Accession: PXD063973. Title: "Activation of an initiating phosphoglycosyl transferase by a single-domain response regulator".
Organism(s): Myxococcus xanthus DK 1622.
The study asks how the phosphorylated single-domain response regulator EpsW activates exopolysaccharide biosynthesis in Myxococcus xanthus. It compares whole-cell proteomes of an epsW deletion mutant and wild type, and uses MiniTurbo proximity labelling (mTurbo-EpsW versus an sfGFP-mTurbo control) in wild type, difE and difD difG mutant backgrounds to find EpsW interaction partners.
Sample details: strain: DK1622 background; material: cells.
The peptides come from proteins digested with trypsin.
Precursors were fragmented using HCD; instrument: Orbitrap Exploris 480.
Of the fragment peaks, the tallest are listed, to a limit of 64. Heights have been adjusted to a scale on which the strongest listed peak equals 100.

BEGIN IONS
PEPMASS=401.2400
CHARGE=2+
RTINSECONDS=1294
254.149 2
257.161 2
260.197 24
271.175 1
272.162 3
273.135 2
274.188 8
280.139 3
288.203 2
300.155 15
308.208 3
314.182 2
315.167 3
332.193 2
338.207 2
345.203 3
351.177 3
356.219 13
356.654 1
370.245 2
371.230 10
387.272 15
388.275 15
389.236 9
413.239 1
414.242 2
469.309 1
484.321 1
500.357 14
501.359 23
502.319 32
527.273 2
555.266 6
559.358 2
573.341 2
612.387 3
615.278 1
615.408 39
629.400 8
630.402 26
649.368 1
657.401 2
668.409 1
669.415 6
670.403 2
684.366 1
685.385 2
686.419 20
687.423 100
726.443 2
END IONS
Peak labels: 260.197: y2, 389.236: y3, 502.319: y4, 615.408: y5, 308.208: y5²⁺, 300.155: b3, 413.239: b4, 371.230: y3-H2O, 726.443: y6-H2O, 272.162: a3, 338.207: int EIL-H2O, 356.219: int EIL
Shortlist:
* GEILELK, 0.95
PTMs: none
Chemical formula: C36H64N8O12
Monoisotopic mass: 800.4644 Da
Bonds covered: 4 of 6
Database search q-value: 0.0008
Precursor neutral mass: 800.465 Da
Probable co-eluting peptide: AHAAFGFGLQGK [z=3] - 280.139: b3, 332.193: y3, 351.177: b4, 555.266: b6, 649.368: y6